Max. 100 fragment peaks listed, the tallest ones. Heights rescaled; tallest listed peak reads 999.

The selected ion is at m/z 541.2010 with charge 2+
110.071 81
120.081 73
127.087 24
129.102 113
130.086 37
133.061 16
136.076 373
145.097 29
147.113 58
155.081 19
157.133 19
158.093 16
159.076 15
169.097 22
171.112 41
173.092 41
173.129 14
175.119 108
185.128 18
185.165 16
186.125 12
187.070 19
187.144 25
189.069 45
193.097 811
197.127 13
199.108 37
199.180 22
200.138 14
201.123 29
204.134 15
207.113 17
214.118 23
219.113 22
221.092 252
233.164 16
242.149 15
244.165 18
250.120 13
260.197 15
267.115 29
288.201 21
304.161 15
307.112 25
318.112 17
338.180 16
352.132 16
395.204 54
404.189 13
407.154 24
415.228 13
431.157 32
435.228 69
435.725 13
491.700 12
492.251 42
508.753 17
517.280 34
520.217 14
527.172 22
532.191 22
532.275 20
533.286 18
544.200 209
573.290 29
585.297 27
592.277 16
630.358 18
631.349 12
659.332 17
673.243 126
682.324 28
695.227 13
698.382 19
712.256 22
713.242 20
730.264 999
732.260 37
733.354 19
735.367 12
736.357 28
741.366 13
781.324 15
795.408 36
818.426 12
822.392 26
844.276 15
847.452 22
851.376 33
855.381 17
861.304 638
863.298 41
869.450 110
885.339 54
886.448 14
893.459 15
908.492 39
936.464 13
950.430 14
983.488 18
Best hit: GYMGEC(mmts)GYR, 99%
Error: +4.4 ppm
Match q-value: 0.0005
Neutral mass: 1080.387 Da
Residues whose order the peaks leave open: G1-Y2
Identified fragments: {"730.264": "y6", "193.097": "a2", "861.304": "y7", "136.076": "imm Y", "221.092": "b2", "544.200": "y4", "673.243": "y5", "175.119": "y1", "395.204": "y3", "189.069": "internal-MG", "431.157": "y7^2", "712.256": "y6-H2O", "527.172": "y4-NH3", "532.191": "prec-H2O^2", "713.242": "y6-NH3", "187.070": "internal-GE", "318.112": "internal-MGE", "158.093": "y1-NH3", "338.180": "y2", "352.132": "b3", "844.276": "y7-NH3", "159.076": "internal-GE-CO"}

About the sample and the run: Sample organism: Rattus norvegicus. Sample details: strain: BXH6 recombinant inbred; material: liver; genotype: Tuft1 nonsense mutant. Protein digestion was performed with trypsin. Recorded with HCD fragmentation (instrument: Orbitrap Exploris 480).